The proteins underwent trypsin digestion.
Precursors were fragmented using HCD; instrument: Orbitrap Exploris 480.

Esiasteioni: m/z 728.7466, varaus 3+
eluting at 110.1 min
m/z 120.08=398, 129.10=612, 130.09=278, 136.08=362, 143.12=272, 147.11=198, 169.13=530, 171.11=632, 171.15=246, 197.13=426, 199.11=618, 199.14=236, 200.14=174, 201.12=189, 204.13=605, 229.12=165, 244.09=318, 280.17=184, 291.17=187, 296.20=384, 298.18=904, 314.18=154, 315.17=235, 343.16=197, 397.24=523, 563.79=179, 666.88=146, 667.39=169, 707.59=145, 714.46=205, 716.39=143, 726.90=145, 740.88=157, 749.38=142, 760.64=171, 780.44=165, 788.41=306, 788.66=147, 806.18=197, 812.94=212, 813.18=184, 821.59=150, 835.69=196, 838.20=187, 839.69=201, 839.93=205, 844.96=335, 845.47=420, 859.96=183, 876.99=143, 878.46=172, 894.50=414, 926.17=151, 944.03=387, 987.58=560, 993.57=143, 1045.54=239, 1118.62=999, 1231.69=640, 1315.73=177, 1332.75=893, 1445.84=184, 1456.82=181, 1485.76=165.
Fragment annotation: no ion series assigned
Top hit: not identified
Observed mass: 2183.218 Da